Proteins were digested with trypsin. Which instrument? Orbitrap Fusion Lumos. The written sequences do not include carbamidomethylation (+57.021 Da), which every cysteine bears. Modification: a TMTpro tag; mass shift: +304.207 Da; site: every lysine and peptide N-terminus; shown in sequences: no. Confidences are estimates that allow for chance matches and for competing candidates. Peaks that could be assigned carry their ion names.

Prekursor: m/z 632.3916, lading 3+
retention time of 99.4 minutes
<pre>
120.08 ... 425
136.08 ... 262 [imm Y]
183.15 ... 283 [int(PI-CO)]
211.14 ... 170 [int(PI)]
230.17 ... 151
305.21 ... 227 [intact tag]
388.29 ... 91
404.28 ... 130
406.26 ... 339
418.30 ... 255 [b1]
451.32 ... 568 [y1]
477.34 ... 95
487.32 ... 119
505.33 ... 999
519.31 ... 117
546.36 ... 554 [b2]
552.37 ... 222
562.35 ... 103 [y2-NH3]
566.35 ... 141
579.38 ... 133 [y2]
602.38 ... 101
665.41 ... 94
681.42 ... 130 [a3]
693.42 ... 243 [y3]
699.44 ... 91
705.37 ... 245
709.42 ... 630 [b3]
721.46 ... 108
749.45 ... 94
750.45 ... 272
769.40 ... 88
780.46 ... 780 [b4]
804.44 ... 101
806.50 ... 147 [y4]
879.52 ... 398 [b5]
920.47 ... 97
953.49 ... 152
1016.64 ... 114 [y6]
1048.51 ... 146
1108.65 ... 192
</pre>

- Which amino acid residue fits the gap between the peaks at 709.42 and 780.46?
  The interval measures 71.04 and matches alanine (A), residue mass 71.04.

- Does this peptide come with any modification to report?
  No, there is none to report.

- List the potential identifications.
  LQYAVPIINQK (almost certain)

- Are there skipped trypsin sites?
  No missed cleavages.

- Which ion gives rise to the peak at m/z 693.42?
  The peak at m/z 693.42 comes from y3, that is, the last 3 residues (NQK), charge 1+.

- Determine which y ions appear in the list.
  y1, y2, y3, y4 and y6.